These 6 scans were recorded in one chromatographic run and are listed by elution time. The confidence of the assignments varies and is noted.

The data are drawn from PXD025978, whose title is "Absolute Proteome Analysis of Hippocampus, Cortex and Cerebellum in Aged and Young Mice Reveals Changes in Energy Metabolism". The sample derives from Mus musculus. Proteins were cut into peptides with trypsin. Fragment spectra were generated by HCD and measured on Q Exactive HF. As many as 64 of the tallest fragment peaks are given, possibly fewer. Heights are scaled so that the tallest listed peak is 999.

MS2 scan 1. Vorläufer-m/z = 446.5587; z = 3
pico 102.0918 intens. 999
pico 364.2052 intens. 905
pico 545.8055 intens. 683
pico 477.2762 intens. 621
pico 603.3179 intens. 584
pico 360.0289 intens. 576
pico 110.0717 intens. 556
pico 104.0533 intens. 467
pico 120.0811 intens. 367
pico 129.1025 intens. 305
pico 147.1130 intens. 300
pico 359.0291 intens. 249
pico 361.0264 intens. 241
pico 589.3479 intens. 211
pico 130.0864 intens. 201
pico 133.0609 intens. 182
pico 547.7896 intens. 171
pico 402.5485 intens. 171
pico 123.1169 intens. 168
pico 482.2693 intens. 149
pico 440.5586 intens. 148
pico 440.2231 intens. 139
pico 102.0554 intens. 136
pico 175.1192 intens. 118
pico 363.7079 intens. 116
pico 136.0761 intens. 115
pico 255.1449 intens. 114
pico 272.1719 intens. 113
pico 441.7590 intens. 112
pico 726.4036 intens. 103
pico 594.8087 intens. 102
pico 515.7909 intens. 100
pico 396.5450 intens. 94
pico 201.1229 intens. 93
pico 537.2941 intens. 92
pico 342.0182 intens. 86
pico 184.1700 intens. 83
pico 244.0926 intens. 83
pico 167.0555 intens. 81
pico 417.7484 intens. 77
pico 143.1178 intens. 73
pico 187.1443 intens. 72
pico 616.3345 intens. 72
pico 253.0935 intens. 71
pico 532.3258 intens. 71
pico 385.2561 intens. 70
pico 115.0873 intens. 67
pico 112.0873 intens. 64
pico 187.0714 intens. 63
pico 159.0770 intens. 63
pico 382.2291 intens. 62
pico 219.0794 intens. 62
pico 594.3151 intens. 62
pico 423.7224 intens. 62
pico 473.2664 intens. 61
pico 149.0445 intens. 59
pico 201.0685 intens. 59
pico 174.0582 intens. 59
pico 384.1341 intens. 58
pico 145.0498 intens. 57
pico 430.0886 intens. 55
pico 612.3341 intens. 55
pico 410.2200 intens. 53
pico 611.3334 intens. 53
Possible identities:
  DQMEAVRTM(+15.99)LK (prob. 90%)
Modifications: oxidation on M9
Peak identities: 104.0533 Imm-M; 129.1025 y1-H2O; 147.1130 y1; 130.0864 y1-NH3; 547.7896 y9^2; 482.2693 y8^2; 440.5586 prec-H2O^3; 102.0554 Imm-E; 515.7909 y9-CH4SO^2; 244.0926 b2; 417.7484 y7^2; 112.0873 Imm-R-NH3; 382.2291 y6^2; 473.2664 y8-H2O^2

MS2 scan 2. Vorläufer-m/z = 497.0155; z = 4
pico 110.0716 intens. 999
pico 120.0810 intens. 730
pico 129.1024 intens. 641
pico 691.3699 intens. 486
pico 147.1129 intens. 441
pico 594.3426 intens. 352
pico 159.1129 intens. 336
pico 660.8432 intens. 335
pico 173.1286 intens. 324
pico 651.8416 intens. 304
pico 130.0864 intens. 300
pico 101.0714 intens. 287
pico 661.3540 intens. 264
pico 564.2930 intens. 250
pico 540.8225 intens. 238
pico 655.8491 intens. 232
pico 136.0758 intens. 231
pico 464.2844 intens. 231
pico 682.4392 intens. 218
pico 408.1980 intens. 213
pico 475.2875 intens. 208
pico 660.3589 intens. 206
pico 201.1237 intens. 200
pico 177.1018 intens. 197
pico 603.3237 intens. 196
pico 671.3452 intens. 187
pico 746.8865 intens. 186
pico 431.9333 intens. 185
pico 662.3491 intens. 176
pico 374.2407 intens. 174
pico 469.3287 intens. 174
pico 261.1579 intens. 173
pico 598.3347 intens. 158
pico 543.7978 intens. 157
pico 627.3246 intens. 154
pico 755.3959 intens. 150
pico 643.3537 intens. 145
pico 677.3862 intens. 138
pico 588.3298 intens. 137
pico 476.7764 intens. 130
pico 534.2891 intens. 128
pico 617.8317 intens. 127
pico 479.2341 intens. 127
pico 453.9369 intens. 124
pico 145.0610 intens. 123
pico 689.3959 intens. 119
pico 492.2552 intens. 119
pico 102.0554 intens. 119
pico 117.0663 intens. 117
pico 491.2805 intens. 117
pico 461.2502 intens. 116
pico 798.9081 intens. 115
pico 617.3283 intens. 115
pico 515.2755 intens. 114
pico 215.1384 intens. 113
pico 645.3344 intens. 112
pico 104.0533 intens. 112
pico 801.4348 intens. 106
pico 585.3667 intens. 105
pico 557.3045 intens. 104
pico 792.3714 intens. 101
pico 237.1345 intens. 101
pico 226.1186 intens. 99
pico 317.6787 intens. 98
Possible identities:
  NMRFLITHNPTNATLNK (prob. 90%)
Modifications: none
Peak identities: 110.0716 Imm-H; 120.0810 Imm-F; 129.1024 y1-H2O; 147.1129 y1; 130.0864 y1-NH3; 564.2930 b9^2; 475.2875 y4; 746.8865 b13-H2O^2; 662.3491 b5; 374.2407 y3; 261.1579 y2; 104.0533 Imm-M

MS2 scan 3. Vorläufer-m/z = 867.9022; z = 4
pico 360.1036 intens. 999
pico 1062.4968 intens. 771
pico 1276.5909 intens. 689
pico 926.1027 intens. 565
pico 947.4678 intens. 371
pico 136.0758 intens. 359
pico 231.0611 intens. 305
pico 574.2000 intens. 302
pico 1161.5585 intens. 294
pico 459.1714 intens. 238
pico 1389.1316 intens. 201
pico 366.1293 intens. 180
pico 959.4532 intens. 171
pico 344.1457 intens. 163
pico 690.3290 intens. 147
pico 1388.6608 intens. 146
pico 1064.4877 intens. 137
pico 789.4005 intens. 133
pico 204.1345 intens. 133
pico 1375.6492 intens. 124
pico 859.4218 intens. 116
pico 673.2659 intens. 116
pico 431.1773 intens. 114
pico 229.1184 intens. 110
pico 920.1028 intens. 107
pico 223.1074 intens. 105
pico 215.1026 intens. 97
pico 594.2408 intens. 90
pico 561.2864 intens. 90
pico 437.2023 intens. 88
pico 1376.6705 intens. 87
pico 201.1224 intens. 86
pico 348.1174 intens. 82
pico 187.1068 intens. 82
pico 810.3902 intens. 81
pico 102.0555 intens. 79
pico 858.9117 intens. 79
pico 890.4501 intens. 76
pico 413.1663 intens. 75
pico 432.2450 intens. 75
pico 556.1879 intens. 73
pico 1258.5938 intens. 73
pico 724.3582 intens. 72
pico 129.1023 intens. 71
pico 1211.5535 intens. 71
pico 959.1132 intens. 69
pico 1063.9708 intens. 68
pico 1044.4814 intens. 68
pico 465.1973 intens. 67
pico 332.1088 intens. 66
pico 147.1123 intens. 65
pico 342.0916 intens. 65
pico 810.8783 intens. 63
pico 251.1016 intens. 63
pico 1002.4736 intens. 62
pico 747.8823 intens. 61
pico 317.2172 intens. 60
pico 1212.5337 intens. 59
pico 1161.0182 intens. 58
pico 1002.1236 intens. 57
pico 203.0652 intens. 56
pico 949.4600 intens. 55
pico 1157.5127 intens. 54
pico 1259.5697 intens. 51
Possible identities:
  YSDVEVPASVTGHSFASDGDSGTCSPLRHSFQK (prob. 90%)
Modifications: none
Peak identities: 926.1027 y27^3; 136.0758 Imm-Y; 366.1293 b3; 959.4532 y28^3 iso1; 344.1457 internal-DVE; 1388.6608 y27^2; 431.1773 internal-SDVE; 223.1074 a2; 594.2408 b5; 437.2023 a4; 348.1174 b3-H2O; 810.3902 y15^2; 102.0555 Imm-E; 858.9117 b17-H2O^2; 724.3582 y13^2; 129.1023 y1-H2O; 1211.5535 y23^2; 959.1132 y28^3; 1063.9708 y20^2; 465.1973 b4; 147.1123 y1; 251.1016 b2; 1161.0182 y22^2; 1002.1236 y29^3

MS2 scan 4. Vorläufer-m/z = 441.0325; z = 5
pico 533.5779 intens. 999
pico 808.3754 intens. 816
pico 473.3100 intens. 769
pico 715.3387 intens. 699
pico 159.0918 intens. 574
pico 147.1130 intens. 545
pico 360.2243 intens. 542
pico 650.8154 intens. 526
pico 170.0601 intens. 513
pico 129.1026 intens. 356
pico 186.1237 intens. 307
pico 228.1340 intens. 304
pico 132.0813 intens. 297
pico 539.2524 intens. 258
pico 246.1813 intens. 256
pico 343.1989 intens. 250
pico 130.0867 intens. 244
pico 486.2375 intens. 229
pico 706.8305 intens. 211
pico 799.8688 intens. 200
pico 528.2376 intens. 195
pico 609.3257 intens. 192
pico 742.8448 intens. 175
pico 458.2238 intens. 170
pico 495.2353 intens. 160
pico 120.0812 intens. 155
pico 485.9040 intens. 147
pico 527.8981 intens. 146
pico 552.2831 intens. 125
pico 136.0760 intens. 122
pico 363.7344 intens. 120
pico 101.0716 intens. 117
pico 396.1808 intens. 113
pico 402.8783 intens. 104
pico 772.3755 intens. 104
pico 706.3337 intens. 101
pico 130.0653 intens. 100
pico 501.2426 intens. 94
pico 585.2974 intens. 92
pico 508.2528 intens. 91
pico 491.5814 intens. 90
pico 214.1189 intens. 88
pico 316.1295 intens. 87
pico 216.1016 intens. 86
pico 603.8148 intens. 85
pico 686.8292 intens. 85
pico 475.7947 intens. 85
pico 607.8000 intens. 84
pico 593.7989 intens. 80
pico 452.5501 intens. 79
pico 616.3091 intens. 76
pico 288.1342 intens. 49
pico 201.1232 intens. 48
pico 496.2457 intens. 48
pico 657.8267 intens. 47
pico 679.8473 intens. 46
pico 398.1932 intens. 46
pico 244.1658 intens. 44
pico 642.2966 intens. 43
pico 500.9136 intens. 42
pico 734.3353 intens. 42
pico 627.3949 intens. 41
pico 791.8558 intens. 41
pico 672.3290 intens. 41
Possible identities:
  WEMARHLREYQDLLNVK (prob. 99%)
Modifications: none
Peak identities: 808.3754 b12^2; 473.3100 y4; 159.0918 Imm-W; 147.1130 y1; 360.2243 y3; 129.1026 y1-H2O; 539.2524 b12^3; 246.1813 y2; 343.1989 y3-NH3; 130.0867 y1-NH3; 799.8688 b12-NH3^2; 458.2238 b10^3; 136.0760 Imm-Y; 101.0716 Imm-Q; 316.1295 b2; 686.8292 b10^2; 288.1342 a2; 496.2457 internal-MARH; 500.9136 b11^3

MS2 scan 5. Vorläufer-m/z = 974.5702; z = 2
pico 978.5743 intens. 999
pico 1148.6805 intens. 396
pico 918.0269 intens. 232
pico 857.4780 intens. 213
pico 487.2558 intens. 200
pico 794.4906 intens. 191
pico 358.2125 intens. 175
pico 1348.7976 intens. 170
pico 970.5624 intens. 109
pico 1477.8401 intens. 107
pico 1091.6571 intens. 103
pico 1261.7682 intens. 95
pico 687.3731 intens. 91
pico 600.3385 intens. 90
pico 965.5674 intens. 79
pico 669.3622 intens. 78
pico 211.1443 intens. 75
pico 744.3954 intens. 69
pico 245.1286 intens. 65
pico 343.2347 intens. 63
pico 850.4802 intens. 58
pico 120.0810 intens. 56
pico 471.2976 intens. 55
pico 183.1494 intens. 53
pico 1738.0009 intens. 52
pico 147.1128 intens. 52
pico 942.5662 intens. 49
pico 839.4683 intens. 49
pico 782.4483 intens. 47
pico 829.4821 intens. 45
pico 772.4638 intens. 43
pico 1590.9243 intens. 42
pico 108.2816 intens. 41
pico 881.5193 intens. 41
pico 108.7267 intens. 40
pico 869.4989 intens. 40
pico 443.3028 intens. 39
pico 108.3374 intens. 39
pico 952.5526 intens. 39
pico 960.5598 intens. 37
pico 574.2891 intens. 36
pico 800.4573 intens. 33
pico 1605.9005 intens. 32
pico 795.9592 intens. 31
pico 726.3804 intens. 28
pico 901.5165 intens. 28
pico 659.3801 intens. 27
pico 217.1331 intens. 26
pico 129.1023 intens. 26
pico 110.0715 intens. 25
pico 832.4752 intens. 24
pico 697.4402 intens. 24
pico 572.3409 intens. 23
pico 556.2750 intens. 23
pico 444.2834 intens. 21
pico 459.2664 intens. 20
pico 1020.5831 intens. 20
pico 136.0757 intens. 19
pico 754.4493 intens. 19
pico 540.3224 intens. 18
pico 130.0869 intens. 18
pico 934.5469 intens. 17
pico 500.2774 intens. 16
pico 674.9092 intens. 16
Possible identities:
  IPFLESLGLPSPPRTPVK (prob. 99%)
Modifications: none
Peak identities: 978.5743 y9; 1148.6805 y11; 918.0269 y17^2; 857.4780 b8; 487.2558 internal-PFLE; 794.4906 y7; 358.2125 b3; 1348.7976 y13; 970.5624 b9; 1477.8401 y14; 1091.6571 y10; 1261.7682 y12; 687.3731 b6; 600.3385 b5; 965.5674 prec-H2O^2; 669.3622 b6-H2O; 211.1443 b2; 245.1286 internal-PF; 343.2347 y3; 120.0810 Imm-F; 471.2976 b4; 183.1494 a2; 1738.0009 y16; 147.1128 y1; 942.5662 a9; 839.4683 b8-H2O; 782.4483 b7-H2O; 829.4821 a8; 772.4638 a7; 1590.9243 y15; 881.5193 y8; 869.4989 y16^2; 443.3028 a4; 952.5526 b9-H2O; 960.5598 y9-H2O; 574.2891 internal-PFLES; 800.4573 b7; 1605.9005 b15; 795.9592 y15^2; 901.5165 b17^2; 659.3801 a6; 217.1331 internal-PF-CO; 129.1023 y1-H2O; 697.4402 y6; 572.3409 a5; 444.2834 y4; 130.0869 y1-NH3

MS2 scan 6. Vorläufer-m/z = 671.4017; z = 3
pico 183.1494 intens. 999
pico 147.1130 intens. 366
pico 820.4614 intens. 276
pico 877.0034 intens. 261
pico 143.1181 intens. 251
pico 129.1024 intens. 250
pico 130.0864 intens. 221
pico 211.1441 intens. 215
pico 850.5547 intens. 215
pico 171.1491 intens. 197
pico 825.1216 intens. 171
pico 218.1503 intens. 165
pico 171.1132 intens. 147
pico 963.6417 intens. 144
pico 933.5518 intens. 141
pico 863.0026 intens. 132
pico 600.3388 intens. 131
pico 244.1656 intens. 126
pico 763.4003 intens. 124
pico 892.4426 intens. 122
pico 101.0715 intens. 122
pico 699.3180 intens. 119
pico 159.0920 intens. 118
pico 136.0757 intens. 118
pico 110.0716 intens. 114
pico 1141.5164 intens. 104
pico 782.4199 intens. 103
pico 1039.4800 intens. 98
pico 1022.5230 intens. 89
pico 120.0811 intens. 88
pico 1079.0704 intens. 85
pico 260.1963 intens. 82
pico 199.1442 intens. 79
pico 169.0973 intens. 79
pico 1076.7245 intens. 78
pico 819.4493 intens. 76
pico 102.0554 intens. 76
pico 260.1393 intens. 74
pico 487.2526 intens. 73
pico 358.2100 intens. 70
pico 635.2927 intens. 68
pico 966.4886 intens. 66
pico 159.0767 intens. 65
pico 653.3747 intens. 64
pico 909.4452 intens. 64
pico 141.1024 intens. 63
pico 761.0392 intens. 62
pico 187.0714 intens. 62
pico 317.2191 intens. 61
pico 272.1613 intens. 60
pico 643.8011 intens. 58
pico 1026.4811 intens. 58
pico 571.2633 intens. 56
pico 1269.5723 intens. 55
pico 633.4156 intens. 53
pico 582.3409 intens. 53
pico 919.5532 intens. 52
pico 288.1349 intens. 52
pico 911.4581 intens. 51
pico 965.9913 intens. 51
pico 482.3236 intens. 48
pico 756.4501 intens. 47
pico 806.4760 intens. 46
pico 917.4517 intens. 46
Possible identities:
  ALRLVEAISRDLSSQLLK (prob. 60%)
Peak identities: 147.1130 y1; 820.4614 b15^2; 877.0034 b16^2; 129.1024 y1-H2O; 130.0864 y1-NH3; 933.5518 b17^2; 101.0715 Imm-Q; 260.1963 y2; 102.0554 Imm-E
Looks chimeric with: GITWGEDTLM(+15.99)EYLENPK, charge 3, m/z 671.32; its peaks: 171.1132 b2; 244.1656 y2; 272.1613 b3; 358.2100 y3; 487.2526 y4; 600.3388 y5; 763.4003 y6; 892.4426 y7; 1039.4800 y8